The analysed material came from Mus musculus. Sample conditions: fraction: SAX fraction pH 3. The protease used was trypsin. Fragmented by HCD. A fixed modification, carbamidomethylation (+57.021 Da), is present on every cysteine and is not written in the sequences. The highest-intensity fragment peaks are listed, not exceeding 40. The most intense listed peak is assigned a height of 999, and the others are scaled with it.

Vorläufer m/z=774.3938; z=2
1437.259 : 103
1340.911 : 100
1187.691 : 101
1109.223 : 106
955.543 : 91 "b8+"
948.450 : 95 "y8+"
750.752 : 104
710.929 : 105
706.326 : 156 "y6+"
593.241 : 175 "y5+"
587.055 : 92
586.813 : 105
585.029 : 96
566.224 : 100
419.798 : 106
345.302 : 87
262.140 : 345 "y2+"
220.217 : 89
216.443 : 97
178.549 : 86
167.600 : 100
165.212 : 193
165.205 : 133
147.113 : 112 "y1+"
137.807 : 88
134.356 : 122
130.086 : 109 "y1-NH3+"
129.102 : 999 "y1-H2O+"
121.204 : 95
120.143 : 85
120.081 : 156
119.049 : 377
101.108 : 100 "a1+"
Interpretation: KLETQEILSEDDK
Posterior probability: 90%
Modifications: none | Calculated mass: 1546.7726 Da | Share of listed intensity explained: 44% | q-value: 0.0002 | Protein match: Bromodomain adjacent to zinc finger domain protein 2A (Baz2a, Q91YE5) | Location: 687-699 | Taxon: Mus musculus | Order taken from the database: K1-Q5, E6-I7, S9-D11